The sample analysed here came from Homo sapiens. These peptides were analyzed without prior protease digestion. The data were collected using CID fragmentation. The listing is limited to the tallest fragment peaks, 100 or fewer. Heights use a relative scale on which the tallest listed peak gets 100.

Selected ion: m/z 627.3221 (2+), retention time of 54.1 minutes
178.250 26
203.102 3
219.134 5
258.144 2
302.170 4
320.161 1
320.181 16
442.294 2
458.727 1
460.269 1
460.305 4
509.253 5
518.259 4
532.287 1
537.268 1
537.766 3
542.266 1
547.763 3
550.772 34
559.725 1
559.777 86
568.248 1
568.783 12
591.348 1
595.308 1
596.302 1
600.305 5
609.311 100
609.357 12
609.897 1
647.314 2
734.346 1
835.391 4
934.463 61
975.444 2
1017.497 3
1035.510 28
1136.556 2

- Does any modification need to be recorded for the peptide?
  Modifications to report: none.

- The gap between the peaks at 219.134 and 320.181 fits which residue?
  They sit 101.047 apart, and that matches threonine (T) (residue mass 101.048).

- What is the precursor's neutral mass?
  Taking the proton mass 1.00728 off the m/z and then multiplying by 2 gives 1252.630 Da.

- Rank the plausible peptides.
  RLFDDSTVTTV
Estimated confidence: confident, 99%

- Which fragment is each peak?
  219.13 y2 | 320.18 y3 | 532.29 b4 | 647.31 b5 | 734.35 b6 | 835.39 b7 | 934.46 b8 | 1035.51 b9 | 518.26 b9 2+ | 1136.56 b10 | 568.78 b10 2+ | 302.17 y3-H2O | 458.73 b8-H2O 2+ | 1017.50 b9-H2O | 509.25 b9-H2O 2+ | 559.78 b10-H2O 2+ | 203.10 internal-TT